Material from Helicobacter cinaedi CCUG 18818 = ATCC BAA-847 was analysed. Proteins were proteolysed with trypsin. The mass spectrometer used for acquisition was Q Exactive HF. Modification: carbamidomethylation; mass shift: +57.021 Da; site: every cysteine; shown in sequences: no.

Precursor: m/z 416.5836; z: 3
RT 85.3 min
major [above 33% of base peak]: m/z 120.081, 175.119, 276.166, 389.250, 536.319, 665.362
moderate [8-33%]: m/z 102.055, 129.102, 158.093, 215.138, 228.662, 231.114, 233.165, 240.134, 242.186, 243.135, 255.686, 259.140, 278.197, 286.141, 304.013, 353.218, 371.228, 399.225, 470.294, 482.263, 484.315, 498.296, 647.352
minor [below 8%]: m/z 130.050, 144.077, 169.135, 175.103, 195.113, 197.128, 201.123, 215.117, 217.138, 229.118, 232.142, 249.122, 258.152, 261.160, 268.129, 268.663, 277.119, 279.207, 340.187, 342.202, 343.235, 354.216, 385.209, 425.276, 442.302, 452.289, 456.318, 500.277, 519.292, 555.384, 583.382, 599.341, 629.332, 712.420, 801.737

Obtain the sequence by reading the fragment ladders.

At charge 3+, a precursor m/z of 416.5836 gives a neutral mass of 1246.729 Da.

The y series goes from the C-terminus, and its starting value is water plus a proton (19.018):
y1 175.119: +156.101 = R
y2 276.166: +101.047 = T
y3 389.250: +113.084 = L/I
y4 536.319: +147.069 = F
y5 665.362: +129.043 = E
Last y ion to MH+: 582.37 = a stretch of undetermined residues

b ions: N-terminus first, starting mass one proton (1.007):
b2 242.186: +241.179 = maybe K + L/I; order not shown
b3 371.228: +129.042 = E
b4 484.315: +113.087 = L/I
b5 583.382: +99.067 = V
b6 712.420: +129.038 = E

Reading, N- to C-terminus: (241.179 Da)ELVEFLTR (unresolved stretches are given as masses). L stands for leucine or isoleucine, which have the same mass.

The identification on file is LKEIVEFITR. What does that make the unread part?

241.179 Da is LK, whose residues add up to 241.179.
Its calculated mass is 1246.729 Da, and the precursor gives 1246.729.

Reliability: 0.99
Identified fragments: {"175.119": "y1", "276.166": "y2", "389.250": "y3", "536.319": "y4", "268.663": "y4^2", "665.362": "y5", "242.186": "b2", "371.228": "b3", "484.315": "b4", "583.382": "b5", "712.420": "b6", "158.093": "y1-NH3", "259.140": "y2-NH3", "519.292": "y4-NH3", "647.352": "y5-H2O", "353.218": "b3-H2O", "343.235": "a3", "456.318": "a4", "555.384": "a5", "197.128": "internal-IT-H2O", "201.123": "internal-VE-CO", "215.138": "internal-IT", "229.118": "internal-VE", "233.165": "internal-FI-CO", "243.135": "internal-EI", "249.122": "internal-EF-CO", "261.160": "internal-FI", "277.119": "internal-EF", "342.202": "internal-EIV", "470.294": "internal-KEIV", "102.055": "imm E", "120.081": "imm F"}